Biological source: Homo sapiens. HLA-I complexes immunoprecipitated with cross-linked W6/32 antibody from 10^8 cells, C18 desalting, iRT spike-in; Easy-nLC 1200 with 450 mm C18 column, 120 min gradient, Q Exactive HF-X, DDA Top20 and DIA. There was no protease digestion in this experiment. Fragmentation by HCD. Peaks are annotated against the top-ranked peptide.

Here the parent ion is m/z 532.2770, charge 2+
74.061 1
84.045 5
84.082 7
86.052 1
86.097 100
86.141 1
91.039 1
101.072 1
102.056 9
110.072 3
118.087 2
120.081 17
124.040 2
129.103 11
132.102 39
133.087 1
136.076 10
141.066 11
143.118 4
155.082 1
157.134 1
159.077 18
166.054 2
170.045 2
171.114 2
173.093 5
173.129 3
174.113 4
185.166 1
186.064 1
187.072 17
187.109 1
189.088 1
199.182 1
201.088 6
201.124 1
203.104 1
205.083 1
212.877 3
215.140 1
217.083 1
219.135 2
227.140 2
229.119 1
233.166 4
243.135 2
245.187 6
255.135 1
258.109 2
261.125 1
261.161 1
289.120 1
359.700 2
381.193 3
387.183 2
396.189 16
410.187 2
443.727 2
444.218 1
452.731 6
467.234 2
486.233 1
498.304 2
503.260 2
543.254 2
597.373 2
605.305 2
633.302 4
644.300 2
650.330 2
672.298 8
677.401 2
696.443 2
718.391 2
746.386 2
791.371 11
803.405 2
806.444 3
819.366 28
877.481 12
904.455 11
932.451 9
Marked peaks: 132.102 -> y1 +L | 245.187 -> y2 +I | 677.401 -> y5 +REF | 806.444 -> y6 +E | 877.481 -> y7 +A | 187.072 -> b2 +GE | 258.109 -> b3 +A | 543.254 -> b5 +ER | 672.298 -> b6 +E | 819.366 -> b7 +F | 410.187 -> b7++ | 932.451 -> b8 +I | 159.077 -> a2 | 644.300 -> a6 | 791.371 -> a7 | 904.455 -> a8 | 173.093 -> internal EA-CO | 201.088 -> internal EA | 233.166 -> internal FI-CO | 261.161 -> internal FI | 486.233 -> internal EAER | 84.045 -> imm(E-H2O) | 86.097 -> imm(L/I) | 102.056 -> imm(E) | 120.081 -> imm(F)
Proposed sequence: GEAEREFIL
Reliability: very strong, 99%
Calculated mass: 1062.5346 Da; Mass error: +4.6 ppm; Intensity explained: 68%; Bonds covered: 7 of 8; Protein: Neurolysin, mitochondrial (NLN, Q9BYT8); Position in protein: 330-338